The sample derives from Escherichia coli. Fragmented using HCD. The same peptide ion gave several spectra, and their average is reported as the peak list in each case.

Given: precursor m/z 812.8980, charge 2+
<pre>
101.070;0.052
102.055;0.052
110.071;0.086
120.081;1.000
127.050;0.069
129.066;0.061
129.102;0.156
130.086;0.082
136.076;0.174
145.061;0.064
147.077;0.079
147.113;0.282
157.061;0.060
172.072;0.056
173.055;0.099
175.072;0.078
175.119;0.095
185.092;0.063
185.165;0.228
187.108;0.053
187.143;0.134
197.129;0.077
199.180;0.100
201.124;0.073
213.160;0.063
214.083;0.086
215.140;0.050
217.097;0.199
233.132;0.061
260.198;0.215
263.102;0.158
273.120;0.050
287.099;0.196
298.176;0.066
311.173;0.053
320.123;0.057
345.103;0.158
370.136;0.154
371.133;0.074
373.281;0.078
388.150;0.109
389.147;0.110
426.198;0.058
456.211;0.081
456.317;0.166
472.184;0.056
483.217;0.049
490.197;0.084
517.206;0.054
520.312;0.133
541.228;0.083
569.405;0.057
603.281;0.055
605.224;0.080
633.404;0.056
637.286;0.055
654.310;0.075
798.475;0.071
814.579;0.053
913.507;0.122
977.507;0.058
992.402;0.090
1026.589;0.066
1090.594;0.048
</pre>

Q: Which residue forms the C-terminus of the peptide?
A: K, that is, lysine.

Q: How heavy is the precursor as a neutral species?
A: 1623.781 Da, from (m/z − 1.00728) × 2.

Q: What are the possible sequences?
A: FN[Deamidated]GNTLDNDIM[Oxidation]LIK - 0.99

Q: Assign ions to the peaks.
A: 147.113 is y1 +K, 260.198 is y2 +I, 373.281 is y3 +L, 520.312 is y4 +M[Oxidation], 633.404 is y5 +I, 977.507 is y8 +DND, 1090.594 is y9 +L, 263.102 is b2 +FN[Deamidated], 320.123 is b3 +G, 992.402 is b9, 129.102 is y1-H2O, 130.086 is y1-NH3, 456.317 is y4-CH4SO, 569.405 is y5-CH4SO, 798.475 is y7-CH4SO, 913.507 is y8-CH4SO, 1026.589 is y9-CH4SO, 517.206 is b5-H2O, 273.120 is internal GNT, 287.099 is internal N[Deamidated]GN, 345.103 is internal DND, 388.150 is internal N[Deamidated]GNT, 490.197 is internal NDIM[Oxidation], 120.081 is imm(F)

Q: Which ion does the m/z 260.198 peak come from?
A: The signal at m/z 260.198 corresponds to y2, namely the last 2 residues (IK), charge 1+.